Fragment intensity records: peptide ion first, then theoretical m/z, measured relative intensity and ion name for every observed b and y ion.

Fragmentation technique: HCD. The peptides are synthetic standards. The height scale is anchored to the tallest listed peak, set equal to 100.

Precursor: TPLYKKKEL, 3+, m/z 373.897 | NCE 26
509.8184;100 "y8²⁺"
461.2920;30 "y7²⁺"
808.4927;20 "y6"
404.7500;11 "y6²⁺"
645.4294;7 "y5"
517.3344;6 "y4"
389.2395;5 "y3"
921.5768;5 "y7"
494.7949;4 "b8²⁺"
132.1019;3 "y1"
199.1077;3 "b2"
323.2183;2 "y5²⁺"
430.2737;2 "b7²⁺"
312.1918;1 "b3"

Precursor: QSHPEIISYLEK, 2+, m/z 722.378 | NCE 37
147.1128;100 "y1"
1091.5983;74 "y9"
276.1554;69 "y2"
639.3348;58 "y5"
353.1568;56 "b3"
389.2395;44 "y3"
552.3028;34 "y4"
692.3362;29 "b6"
752.4189;27 "y6"
865.5029;26 "y7"
805.4203;21 "b7"
579.2521;20 "b5"
892.4523;20 "b8"
994.5455;16 "y8"
1055.5156;16 "b9"
546.3028;13 "y9²⁺"
614.8323;10 "y10²⁺"
658.3483;7 "y11²⁺"
216.0979;6 "b2"
446.7298;5 "b8²⁺"
403.2138;3 "b7²⁺"

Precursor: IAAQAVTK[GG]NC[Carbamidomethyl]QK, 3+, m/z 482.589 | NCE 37
892.4305;100 "y6"
549.2449;79 "y4"
185.1284;52 "b2"
1062.5360;48 "y8"
991.4990;43 "y7"
435.2020;39 "y3"
791.3829;39 "y5"
147.1128;15 "y1"
446.7189;12 "y6²⁺"
275.1714;9 "y2"
455.2613;9 "b5"
256.1656;8 "b3"
384.2242;8 "b4"
496.2531;2 "y7²⁺"
1190.5946;2 "y9"
396.1951;1 "y5²⁺"

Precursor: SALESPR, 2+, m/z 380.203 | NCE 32
488.2463;100 "y4"
601.3304;79 "y5"
359.2037;49 "y3"
159.0764;32 "b2"
175.1190;26 "y1"
272.1717;11 "y2"
672.3675;8 "y6"

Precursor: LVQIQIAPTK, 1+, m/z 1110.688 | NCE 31
341.2183;100 "b3"
416.2504;53 "y4"
582.3610;52 "b5"
345.2133;47 "y3"
454.3024;38 "b4"
695.4450;27 "b6"
529.3344;20 "y5"
657.3930;16 "y6"
766.4822;16 "b7"
213.1598;11 "b2"
770.4771;11 "y7"
248.1605;6 "y2"
898.5356;6 "y8"
147.1128;5 "y1"

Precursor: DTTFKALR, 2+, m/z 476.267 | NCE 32
634.4035;100 "y5"
487.3351;93 "y4"
735.4512;74 "y6"
359.2401;57 "y3"
368.2292;43 "y6²⁺"
418.7531;37 "y7²⁺"
175.1190;25 "y1"
217.0819;20 "b2"
317.7054;12 "y5²⁺"
288.2030;9 "y2"
244.1712;4 "y4²⁺"
318.1296;4 "b3"
664.3301;3 "b6"
836.4988;2 "y7"

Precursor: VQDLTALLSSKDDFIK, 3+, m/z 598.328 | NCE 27
783.4247;100 "y14²⁺"
228.1343;33 "b2"
847.4540;24 "y15²⁺"
669.3692;20 "y12²⁺"
725.9112;14 "y13²⁺"
939.4782;13 "y8"
343.1612;10 "b3"
618.8453;10 "y11²⁺"
147.1128;8 "y1"
1052.5623;8 "y9"
583.3268;5 "y10²⁺"
852.4462;5 "y7"
407.2653;4 "y3"
470.2427;4 "y8²⁺"
526.7848;4 "y9²⁺"
1165.6464;4 "y10"
522.2922;3 "y4"
765.4141;3 "y6"
260.1969;2 "y2"
637.3192;2 "y5"
1236.6835;2 "y11"
456.2453;1 "b4"
628.3301;1 "b6"
1337.7311;1 "y12"

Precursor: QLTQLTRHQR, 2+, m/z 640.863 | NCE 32
175.1190;100 "y1"
440.2365;50 "y3"
1106.6066;33 "b9"
242.1499;17 "b2"